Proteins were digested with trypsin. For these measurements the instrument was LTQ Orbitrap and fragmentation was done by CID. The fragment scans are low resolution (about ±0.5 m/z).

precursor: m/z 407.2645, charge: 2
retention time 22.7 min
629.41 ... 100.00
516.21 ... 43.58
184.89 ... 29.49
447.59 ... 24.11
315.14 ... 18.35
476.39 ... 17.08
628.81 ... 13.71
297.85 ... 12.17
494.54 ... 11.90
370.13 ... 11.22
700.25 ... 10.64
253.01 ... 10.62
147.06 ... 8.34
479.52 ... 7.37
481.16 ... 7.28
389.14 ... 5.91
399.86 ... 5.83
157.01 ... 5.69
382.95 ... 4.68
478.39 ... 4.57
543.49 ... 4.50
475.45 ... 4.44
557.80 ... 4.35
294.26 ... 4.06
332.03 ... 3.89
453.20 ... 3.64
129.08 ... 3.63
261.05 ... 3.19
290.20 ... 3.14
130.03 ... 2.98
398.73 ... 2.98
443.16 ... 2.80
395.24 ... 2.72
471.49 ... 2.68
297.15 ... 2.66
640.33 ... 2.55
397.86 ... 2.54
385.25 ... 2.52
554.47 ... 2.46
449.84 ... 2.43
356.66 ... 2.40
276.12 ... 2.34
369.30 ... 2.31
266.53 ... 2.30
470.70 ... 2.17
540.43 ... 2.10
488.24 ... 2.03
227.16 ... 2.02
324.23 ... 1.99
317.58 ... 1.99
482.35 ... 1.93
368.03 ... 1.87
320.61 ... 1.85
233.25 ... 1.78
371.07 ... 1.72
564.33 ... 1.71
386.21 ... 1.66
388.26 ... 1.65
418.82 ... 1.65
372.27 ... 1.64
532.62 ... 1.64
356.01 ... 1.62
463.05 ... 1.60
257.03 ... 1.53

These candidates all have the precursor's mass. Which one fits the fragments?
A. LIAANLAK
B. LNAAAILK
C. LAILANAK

Best fit: C
Matching b and y ions: 7 for A, 4 for B and 9 for C.

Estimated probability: 90%
Fragment ions: 147.06 y1 | 332.03 y3 | 516.21 y5 | 629.41 y6 | 700.25 y7 | 184.89 b2 | 297.85 b3 | 157.01 a2 | 315.14 y6 2+ or y3-NH3